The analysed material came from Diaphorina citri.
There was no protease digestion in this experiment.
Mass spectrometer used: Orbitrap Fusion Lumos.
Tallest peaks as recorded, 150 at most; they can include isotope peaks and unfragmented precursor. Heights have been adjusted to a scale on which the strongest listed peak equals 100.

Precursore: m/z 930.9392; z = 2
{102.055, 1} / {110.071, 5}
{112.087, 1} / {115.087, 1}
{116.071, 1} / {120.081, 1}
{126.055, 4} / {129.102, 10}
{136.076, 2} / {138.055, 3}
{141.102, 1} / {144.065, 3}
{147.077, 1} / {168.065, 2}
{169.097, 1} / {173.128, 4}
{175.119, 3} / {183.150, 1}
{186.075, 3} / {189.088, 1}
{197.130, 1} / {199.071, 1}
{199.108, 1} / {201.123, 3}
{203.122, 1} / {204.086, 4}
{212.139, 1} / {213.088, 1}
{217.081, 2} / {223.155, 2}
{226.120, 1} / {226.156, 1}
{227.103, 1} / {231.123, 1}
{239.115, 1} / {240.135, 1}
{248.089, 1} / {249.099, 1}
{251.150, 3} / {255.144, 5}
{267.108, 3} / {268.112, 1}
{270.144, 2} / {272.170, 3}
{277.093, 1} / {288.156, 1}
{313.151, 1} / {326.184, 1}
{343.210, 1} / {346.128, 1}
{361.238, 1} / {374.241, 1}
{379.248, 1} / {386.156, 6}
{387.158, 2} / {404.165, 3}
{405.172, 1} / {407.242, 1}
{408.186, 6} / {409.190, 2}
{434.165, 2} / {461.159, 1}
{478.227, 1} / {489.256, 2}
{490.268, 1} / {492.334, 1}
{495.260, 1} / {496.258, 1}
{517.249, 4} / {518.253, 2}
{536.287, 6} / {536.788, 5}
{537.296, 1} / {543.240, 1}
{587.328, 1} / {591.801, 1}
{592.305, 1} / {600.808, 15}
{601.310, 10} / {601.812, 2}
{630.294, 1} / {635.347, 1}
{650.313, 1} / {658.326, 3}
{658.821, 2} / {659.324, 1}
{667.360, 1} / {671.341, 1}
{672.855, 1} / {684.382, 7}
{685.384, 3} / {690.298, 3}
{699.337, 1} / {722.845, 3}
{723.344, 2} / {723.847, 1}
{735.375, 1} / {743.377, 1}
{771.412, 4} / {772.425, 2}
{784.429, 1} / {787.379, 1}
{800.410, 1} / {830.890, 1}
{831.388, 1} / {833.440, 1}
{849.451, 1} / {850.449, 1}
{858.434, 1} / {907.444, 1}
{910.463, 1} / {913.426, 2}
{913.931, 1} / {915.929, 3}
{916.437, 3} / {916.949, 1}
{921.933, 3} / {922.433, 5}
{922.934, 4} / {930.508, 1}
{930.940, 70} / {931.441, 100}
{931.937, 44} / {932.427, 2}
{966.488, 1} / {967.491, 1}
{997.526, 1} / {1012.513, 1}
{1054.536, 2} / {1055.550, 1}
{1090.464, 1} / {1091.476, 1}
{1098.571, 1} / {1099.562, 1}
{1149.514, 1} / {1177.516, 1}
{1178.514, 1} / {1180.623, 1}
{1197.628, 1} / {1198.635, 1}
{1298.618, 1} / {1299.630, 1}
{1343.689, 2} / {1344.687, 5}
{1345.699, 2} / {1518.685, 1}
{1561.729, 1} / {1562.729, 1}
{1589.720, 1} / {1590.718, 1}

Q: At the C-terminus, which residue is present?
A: Arginine [R].

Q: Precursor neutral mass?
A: From (m/z − 1.00728) × 2 we get 1859.864 Da.

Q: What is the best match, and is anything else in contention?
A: SLSEEDEGSRSPPFAPR
ID confidence: 99%

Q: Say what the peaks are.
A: 175.119 -> y1, 272.170 -> y2, 343.210 -> y3, 490.268 -> y4, 587.328 -> y5, 684.382 -> y6, 771.412 -> y7, 536.287 -> y10 2+, 600.808 -> y11 2+, 658.326 -> y12 2+, 722.845 -> y13 2+, 787.379 -> y14 2+, 830.890 -> y15 2+, 201.123 -> b2, 288.156 -> b3, 1090.464 -> b10, 1177.516 -> b11, 1518.685 -> b14, 1589.720 -> b15, 255.144 -> y2-NH3, 326.184 -> y3-NH3, 667.360 -> y6-NH3, 997.526 -> y9-NH3, 1054.536 -> y10-NH3, 591.801 -> y11-H2O 2+, 592.305 -> y11-NH3 2+, 1298.618 -> y12-NH3, 270.144 -> b3-H2O, 173.128 -> a2, 921.933 -> parent-H2O 2+, 922.433 -> parent-NH3 2+, 930.940 -> parent 2+, 141.102 -> internal AP-CO, 169.097 -> internal AP, 189.088 -> internal SE-CO, 199.071 -> internal SE-H2O, 217.081 -> internal SE, 102.055 -> imm(E), 112.087 -> imm(R-NH3), 120.081 -> imm(F), 536.788 -> y10 2+ M+1, 601.310 -> y11 2+ M+1, 601.812 -> y11 2+ M+2, 658.821 -> y12 2+ M+1, 659.324 -> y12 2+ M+2, 685.384 -> y6 M+1, 723.344 -> y13 2+ M+1, 723.847 -> y13 2+ M+2, 831.388 -> y15 2+ M+1, 922.934 -> parent-NH3 2+ M+1, 931.441 -> parent 2+ M+1, 931.937 -> parent 2+ M+2, 1091.476 -> b10 M+1, 1178.514 -> b11 M+1, 1299.630 -> y12-NH3 M+1, 1590.718 -> b15 M+1

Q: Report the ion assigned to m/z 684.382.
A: That's y6 at m/z 684.382, in other words the last 6 residues (PPFAPR), charge 1+.

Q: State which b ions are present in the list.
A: b2, b3, b10, b11, b14 and b15.

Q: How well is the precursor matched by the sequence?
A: The calculated m/z is 930.9398, so the error is -0.6 ppm.